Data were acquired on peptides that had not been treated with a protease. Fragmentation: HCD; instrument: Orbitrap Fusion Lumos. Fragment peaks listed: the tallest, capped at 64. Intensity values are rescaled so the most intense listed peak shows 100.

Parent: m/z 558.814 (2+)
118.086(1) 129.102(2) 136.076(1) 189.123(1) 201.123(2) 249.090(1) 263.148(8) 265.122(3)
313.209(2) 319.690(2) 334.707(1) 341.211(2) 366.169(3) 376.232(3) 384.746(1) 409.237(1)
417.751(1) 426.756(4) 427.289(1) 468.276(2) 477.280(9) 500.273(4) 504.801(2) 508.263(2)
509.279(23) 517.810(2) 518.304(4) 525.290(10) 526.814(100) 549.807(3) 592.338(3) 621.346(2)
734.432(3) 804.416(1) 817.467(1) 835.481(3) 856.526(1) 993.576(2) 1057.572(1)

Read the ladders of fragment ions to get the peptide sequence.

Converting the precursor at m/z 558.814 (2+) to neutral mass gives 1115.613 Da.

Reading the y ions from the C-terminus, with water plus a proton (19.018) as the start:
y1 118.086: +99.068 = V
y2 265.122: +147.036 = M(+15.99)
y3 366.169: +101.047 = T
y5 592.338: +226.169 = a mass that would fit L/I + L/I
y7 804.416: +212.078 = a gap that could be D + P
What remains between the final y ion and the whole peptide (MH+)? 312.20 = a mass that would fit R + R

We read the b series from the N-terminus, starting from a proton (1.007):
b2 313.209: +312.202 = a mass that would fit R + R
b4 525.290: +212.081 = a gap that could be D + P

Partial sequence: <312.202><212.081><226.169>TM(+15.99)V.

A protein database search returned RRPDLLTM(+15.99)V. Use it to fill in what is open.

312.202 = RR (calculated 312.202)
212.081 = PD (calculated 212.080)
226.169 = LL (calculated 226.168)
The whole peptide comes to 1115.612 Da, against 1115.613 measured.

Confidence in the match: 0.99
Ion assignments: y1 = 118.086, y2-CH4SO = 201.123, b4(2+) = 263.148, y2 = 265.122, b2 = 313.209, b5(2+) = 319.690, y3 = 366.169, b6(2+) = 376.232, b7-H2O(2+) = 417.751, b7(2+) = 426.756, b8(2+) = 500.273, b4-NH3 = 508.263, b4 = 525.290, prec-CH4SO(2+) = 526.814, prec-H2O(2+) = 549.807, y5 = 592.338, b5-NH3 = 621.346, b6-NH3 = 734.432, y7 = 804.416, b7-NH3 = 835.481